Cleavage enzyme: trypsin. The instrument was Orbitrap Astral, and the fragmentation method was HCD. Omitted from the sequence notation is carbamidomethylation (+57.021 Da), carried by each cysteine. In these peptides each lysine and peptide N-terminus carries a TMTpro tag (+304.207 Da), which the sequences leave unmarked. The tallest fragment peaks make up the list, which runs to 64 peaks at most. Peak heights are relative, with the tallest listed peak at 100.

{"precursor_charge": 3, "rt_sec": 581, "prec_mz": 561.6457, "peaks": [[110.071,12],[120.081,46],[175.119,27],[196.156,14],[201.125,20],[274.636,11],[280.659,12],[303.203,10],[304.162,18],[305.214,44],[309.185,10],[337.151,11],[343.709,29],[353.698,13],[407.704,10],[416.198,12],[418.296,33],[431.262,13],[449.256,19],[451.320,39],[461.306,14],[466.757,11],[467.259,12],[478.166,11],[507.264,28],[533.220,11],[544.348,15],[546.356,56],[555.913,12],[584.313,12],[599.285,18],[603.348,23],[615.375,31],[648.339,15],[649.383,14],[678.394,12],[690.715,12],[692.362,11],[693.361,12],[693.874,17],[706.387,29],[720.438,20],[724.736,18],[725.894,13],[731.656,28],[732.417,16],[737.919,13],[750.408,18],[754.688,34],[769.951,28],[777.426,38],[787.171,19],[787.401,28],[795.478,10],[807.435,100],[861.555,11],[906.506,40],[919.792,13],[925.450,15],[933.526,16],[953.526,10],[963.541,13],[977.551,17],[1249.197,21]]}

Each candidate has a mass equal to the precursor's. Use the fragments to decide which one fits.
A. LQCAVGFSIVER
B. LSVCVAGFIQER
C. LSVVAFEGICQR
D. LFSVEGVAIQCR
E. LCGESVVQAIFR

A; LQCAVGFSIVER.

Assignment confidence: very strong
Explained peaks:
y(1) +R 175.12
y(2) +E 304.16
y(5) +SIV 603.35
y(6) +F 750.41
y(7) +G 807.44
y(8) +V 906.51
y(9) +A 977.55
b(1) +L 418.30
b(2) +Q 546.36
b(3) +C 706.39
b(4) +A 777.43
b(6) +VG 933.53
a(3) 678.39
imm F 120.08
cleaved tag 305.21